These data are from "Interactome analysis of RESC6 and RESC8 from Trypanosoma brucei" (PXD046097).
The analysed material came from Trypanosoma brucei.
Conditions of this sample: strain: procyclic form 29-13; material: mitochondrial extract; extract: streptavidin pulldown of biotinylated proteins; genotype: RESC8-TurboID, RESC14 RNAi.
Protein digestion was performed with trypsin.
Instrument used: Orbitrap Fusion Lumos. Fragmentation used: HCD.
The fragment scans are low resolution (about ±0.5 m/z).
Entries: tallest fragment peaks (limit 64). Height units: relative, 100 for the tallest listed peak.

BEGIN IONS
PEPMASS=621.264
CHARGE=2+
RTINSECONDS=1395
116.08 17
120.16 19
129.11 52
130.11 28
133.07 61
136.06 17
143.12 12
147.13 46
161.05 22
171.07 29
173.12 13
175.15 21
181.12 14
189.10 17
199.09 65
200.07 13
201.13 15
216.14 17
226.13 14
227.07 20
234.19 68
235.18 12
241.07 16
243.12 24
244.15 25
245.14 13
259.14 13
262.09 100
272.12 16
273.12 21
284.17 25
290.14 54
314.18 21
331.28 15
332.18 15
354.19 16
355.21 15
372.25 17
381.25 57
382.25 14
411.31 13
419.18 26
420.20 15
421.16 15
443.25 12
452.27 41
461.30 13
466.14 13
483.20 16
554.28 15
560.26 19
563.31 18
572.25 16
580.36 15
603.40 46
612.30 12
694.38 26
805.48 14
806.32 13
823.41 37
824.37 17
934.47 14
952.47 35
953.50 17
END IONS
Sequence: C(cam)EEENQAFSK 99%
Mods: carbamidomethylation on C1 | Calculated mass: 1240.5030 Da | Matched intensity: 49% | Bond coverage: 8 of 9 | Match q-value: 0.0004 | Measured neutral mass: 1240.513 Da
Fragment assignments: imm F (120.16), y1-H2O (129.11), a1 (133.07), y1 (147.13), y2-H2O (216.14), y2 (234.19), a2 (262.09), b2-H2O (272.12), b2 (290.14), y3 (381.25), y3 13C (382.25), b3 (419.18), y4 (452.27), y5-NH3 (563.31), y5 (580.36), p-H2O(2+) (612.30), y6 (694.38), y7 (823.41), y7 13C (824.37), y8-H2O (934.47), y8 (952.47), y8 13C (953.50)